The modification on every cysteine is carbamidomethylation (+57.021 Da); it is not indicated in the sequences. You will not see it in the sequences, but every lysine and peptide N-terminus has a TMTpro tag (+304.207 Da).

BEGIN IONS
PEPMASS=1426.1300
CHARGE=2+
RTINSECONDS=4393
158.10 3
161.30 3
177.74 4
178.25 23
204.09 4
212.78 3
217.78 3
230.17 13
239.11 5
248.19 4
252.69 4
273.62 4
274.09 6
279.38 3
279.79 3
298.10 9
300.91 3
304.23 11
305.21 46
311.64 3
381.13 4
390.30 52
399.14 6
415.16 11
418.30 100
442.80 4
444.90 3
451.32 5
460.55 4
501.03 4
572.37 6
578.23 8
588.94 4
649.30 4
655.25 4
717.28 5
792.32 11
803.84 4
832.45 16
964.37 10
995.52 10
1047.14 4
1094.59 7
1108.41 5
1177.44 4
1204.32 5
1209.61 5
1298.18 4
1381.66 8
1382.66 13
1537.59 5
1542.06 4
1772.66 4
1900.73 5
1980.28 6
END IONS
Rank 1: LPGMEYVDGDFQCHTFDSSNVE, probability 90%
Modified residues: only the fixed ones | Monoisotopic mass: 2850.2438 Da | Mass error: +0.6 ppm | Explained intensity: 60% | Measured neutral mass: 2850.245 Da
Interpreted peaks: 418.30 is b1, 390.30 is a1, 305.21 is intact tag, 832.45 is b5, 1382.66 is b10 iso1, 415.16 is PGME internal, 995.52 is b6, 298.10 is CH internal, 1381.66 is b10, 578.23 is PGMEY internal, 1094.59 is b7, 572.37 is b3, 399.14 is CHT internal, 1209.61 is b8, 239.11 is HT internal, 381.13 is CHT-H2O internal

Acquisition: The sample was obtained from Homo sapiens. Conditions of this sample: strain: IMR-90; material: lung fibroblast culture supernatant (secretome); method: TMT multiplexed, Orbitrap Fusion Lumos; extract: tryptic peptides. The proteins had been digested by trypsin.